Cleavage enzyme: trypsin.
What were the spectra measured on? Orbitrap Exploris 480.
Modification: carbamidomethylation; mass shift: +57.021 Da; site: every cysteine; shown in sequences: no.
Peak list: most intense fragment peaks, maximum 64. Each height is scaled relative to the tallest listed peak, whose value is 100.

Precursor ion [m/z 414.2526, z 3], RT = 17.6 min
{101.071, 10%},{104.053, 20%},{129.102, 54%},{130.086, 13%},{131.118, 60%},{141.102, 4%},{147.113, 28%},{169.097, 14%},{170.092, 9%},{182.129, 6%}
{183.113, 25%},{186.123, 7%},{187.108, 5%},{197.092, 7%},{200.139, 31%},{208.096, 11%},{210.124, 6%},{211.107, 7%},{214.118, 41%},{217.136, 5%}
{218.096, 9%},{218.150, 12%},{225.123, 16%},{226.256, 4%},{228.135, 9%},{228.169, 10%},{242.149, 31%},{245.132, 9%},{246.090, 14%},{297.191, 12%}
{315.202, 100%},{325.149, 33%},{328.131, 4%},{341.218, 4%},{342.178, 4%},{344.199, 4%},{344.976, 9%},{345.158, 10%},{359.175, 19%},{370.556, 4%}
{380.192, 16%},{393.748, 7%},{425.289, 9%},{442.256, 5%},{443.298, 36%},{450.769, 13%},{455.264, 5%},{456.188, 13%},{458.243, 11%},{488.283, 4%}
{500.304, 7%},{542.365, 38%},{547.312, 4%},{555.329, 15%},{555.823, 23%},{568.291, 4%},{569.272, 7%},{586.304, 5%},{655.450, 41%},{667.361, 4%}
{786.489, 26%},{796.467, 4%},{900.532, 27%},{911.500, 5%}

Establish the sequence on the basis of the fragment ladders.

A precursor at m/z 414.2526 with charge 3+ means a neutral mass of 1239.736 Da.

Starting from water plus a proton (19.018), the y series reads from the C-terminus:
y1 147.113: +128.095 = K
y2 218.150: +71.037 = A
y3 315.202: +97.052 = P
y4 443.298: +128.096 = K
y5 542.365: +99.067 = V
y6 655.450: +113.085 = L/I
y7 786.489: +131.039 = M
y8 900.532: +114.043 = N
End of the y ladder to MH+: 340.21 = unidentified residues

b ladder, read from the N-terminal end, beginning with a proton (1.007):
b2 242.149: +241.142 = a gap that fits L/I + Q (order open)
b3 341.218: +99.069 = V
b4 455.264: +114.046 = N
b5 586.304: +131.040 = M

That gives [241.142 Da]VNMLVKPAK; these steps do not settle the rest. Any L could be I.

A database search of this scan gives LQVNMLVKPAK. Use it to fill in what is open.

Gap 241.142 -> LQ (241.143)
Peptide mass: 1239.737 Da (calculated).

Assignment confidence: 99%
Peak identities: {"101.071": "imm Q", "104.053": "imm M", "129.102": "y1-H2O", "130.086": "y1-NH3", "141.102": "internal-PA-CO", "147.113": "y1", "169.097": "internal-PA", "186.123": "internal-VN-CO", "200.139": "y2-H2O", "214.118": "internal-VN", "217.136": "internal-ML-CO", "218.096": "internal-NM-CO", "218.150": "y2", "225.123": "b2-NH3", "228.135": "internal-QV", "228.169": "internal-VK", "242.149": "b2", "245.132": "internal-ML", "246.090": "internal-NM", "297.191": "y3-H2O", "315.202": "y3", "341.218": "b3", "342.178": "internal-QVN", "344.199": "internal-MLV", "345.158": "internal-VNM", "359.175": "internal-NML", "393.748": "y7 2+", "425.289": "y4-H2O", "442.256": "y8-NH3 2+", "443.298": "y4", "450.769": "y8 2+", "455.264": "b4", "458.243": "internal-VNML", "500.304": "y9 2+", "542.365": "y5", "555.823": "y10-NH3 2+", "568.291": "b5-H2O", "569.272": "b5-NH3", "586.304": "b5", "655.450": "y6", "786.489": "y7", "900.532": "y8"}